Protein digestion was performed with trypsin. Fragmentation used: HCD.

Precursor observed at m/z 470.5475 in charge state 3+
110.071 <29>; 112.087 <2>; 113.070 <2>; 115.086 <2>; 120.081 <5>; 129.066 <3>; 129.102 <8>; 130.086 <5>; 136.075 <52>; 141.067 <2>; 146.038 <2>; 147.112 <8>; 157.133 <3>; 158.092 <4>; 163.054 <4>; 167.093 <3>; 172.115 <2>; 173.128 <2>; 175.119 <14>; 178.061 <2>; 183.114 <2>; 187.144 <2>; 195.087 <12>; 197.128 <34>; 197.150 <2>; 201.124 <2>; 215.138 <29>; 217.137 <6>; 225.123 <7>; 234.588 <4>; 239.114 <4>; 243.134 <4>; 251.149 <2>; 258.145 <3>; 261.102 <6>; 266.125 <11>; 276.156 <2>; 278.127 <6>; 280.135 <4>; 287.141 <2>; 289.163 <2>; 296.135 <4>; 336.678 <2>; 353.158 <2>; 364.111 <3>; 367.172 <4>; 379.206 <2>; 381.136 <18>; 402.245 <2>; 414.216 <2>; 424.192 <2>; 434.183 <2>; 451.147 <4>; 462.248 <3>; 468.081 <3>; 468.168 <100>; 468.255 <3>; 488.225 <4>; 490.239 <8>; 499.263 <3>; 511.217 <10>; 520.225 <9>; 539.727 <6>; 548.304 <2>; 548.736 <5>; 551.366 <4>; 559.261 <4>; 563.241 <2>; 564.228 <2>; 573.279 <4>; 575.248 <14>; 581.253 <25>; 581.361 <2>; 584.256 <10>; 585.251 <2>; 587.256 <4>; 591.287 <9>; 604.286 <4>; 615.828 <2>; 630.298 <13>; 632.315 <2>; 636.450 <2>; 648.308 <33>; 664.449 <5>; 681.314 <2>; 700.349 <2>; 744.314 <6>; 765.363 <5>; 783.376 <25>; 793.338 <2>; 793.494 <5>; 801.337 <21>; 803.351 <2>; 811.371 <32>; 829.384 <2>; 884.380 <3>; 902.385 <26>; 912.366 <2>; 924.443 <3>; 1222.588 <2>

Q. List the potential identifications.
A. ELAGHTGYLSCCR [confident, 99%]

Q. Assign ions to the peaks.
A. 110.071 -> imm H, 112.087 -> imm R-NH3, 129.066 -> internal-AG, 136.075 -> imm Y, 158.092 -> y1-NH3, 167.093 -> internal-GH-CO, 173.128 -> internal-LS-CO, 175.119 -> y1, 183.114 -> internal-LS-H2O, 195.087 -> internal-GH, 201.124 -> internal-LS, 215.138 -> a2, 225.123 -> b2-H2O, 234.588 -> y4++, 239.114 -> internal-HT, 243.134 -> b2, 261.102 -> y2-NH3, 266.125 -> internal-AGH, 278.127 -> y2, 296.135 -> internal-GHT, 353.158 -> internal-GHTG, 364.111 -> y3-NH3, 367.172 -> internal-AGHT, 379.206 -> internal-LAGH, 381.136 -> y3, 451.147 -> y4-NH3, 468.168 -> y4, 490.239 -> b5-H2O, 511.217 -> y9-H2O++, 520.225 -> y9++, 539.727 -> y10-H2O++, 548.736 -> y10++, 563.241 -> y5-H2O, 564.228 -> y5-NH3, 575.248 -> y11-H2O++, 581.253 -> y5, 584.256 -> y11++, 591.287 -> b6-H2O, 648.308 -> b7-H2O, 744.314 -> y6, 801.337 -> y7, 811.371 -> b8-H2O, 829.384 -> b8, 884.380 -> y8-H2O, 902.385 -> y8